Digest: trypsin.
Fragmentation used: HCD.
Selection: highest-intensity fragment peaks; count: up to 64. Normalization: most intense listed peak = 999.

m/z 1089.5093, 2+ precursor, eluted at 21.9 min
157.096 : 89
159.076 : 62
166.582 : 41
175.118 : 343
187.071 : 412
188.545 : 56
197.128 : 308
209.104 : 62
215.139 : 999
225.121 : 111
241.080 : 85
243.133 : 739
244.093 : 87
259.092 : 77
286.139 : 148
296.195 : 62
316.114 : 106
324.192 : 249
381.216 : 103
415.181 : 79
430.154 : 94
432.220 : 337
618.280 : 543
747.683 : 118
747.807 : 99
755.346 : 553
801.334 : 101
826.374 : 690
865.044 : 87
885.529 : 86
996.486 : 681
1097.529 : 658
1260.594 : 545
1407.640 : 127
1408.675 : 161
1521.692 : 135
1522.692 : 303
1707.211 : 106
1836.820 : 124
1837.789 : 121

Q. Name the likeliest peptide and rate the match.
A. ELVGEENFYTGIAHGEQER
Assignment confidence: confident

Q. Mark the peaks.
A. 157.096 (internal VG); 159.076 (internal TG); 175.118 (y(1)); 187.071 (internal GE); 209.104 (internal AH); 215.139 (a(2)); 225.121 (b(2)-H2O); 241.080 (internal EE-H2O); 243.133 (b(2)); 244.093 (internal EN); 259.092 (internal EE); 286.139 (internal VGE); 316.114 (internal GEE); 324.192 (b(3)-H2O); 381.216 (b(4)-H2O); 415.181 (internal VGEE); 430.154 (internal GEEN); 432.220 (y(3)); 618.280 (y(5)); 755.346 (y(6)); 826.374 (y(7)); 996.486 (y(9)); 1097.529 (y(10)); 1260.594 (y(11)); 1407.640 (y(12)); 1521.692 (y(13)); 1836.820 (y(16))